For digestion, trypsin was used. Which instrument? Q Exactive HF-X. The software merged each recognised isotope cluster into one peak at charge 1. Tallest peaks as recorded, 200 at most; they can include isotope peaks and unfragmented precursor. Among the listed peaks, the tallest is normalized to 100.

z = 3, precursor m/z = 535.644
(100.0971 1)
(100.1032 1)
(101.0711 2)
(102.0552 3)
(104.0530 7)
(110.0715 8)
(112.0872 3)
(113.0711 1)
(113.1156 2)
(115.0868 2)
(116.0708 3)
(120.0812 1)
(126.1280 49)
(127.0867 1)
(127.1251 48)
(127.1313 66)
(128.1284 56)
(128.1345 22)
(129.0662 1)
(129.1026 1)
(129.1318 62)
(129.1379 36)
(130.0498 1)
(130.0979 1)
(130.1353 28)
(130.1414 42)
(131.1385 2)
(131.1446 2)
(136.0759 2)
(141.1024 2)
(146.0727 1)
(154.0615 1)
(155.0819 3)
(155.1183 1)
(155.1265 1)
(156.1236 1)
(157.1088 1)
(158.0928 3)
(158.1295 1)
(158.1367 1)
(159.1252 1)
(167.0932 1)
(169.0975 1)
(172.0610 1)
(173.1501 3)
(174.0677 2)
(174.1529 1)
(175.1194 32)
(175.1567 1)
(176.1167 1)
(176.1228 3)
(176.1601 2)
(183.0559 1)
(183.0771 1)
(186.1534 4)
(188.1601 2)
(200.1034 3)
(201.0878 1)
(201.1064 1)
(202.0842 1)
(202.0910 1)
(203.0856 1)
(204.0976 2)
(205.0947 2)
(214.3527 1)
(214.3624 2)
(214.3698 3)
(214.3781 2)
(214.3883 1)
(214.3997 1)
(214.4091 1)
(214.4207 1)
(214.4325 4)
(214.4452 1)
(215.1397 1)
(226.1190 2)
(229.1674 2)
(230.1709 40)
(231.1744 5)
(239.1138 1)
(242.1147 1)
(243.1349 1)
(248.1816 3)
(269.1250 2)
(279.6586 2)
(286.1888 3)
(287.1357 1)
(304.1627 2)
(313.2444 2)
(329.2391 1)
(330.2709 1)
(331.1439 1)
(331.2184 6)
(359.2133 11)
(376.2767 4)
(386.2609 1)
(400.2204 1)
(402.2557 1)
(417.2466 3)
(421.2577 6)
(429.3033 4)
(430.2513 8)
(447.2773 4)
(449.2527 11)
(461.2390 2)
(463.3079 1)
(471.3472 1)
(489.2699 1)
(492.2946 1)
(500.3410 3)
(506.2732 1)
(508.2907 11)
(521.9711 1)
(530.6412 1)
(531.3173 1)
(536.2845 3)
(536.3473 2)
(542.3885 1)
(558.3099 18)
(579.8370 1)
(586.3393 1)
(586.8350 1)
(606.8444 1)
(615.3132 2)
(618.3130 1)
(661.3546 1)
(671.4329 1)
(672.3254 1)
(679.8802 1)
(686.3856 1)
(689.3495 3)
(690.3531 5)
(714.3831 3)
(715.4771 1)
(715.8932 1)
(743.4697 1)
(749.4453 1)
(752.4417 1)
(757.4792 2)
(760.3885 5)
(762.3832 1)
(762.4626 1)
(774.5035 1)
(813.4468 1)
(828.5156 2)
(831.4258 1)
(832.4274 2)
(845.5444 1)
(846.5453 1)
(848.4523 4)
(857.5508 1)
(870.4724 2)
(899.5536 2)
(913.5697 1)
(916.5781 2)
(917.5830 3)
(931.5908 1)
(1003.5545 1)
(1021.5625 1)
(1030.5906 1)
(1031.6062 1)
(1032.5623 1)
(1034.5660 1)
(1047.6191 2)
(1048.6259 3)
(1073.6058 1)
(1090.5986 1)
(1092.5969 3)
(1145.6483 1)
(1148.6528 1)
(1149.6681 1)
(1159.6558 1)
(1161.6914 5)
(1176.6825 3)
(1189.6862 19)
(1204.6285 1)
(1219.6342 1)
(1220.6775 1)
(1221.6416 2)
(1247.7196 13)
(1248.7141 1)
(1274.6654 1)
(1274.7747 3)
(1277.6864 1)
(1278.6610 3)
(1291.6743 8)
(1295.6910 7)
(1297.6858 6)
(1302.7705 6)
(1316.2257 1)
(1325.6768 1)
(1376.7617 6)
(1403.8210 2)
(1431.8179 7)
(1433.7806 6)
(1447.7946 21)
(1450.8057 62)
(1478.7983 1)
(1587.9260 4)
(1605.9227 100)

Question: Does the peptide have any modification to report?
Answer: Yep: a TMT 6/10/11-plex tag on the N-terminus and a TMT 6/10/11-plex tag on K7.

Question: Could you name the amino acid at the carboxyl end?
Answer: R = arginine.

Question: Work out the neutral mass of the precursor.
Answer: A neutral mass of 1603.910 Da follows from (m/z − 1.00728) × 3.

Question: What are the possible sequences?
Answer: [TMT6plex]-EAQMAAK[TMT6plex]LER (99%)

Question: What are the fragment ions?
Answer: imm. Q (101.0711), imm. E (102.0552), imm. M (104.0530), imm. R-NH3 (112.0872), tag reporter (126.1280), tag reporter (127.1251), tag reporter (127.1313), tag reporter (128.1284), tag reporter (128.1345), tag reporter (129.1318), tag reporter (129.1379), tag reporter (130.1353), tag reporter (130.1414), tag reporter (131.1385), tag reporter (131.1446), y1-H2O (157.1088), y1-NH3 (158.0928), y1 (175.1194), y1 isotope (176.1228), tag ion (230.1709), tag ion isotope (231.1744), y2-NH3 (287.1357), y2 (304.1627), a1 (331.2184), b1 (359.2133), y3-NH3 (400.2204), a2 (402.2557), y3 (417.2466), b2 (430.2513), b3 (558.3099), a4 (661.3546), b4-NH3 (672.3254), b4 (689.3495), y4-NH3 (757.4792), b5 (760.3885), y4 (774.5035), y5-NH3 (828.5156), b6 (831.4258), y5 (845.5444), y6-NH3 (899.5536), y6 (916.5781), y7-NH3 (1030.5906), y7 (1047.6191)

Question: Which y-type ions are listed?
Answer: y1, y2, y3, y4, y5, y6 and y7.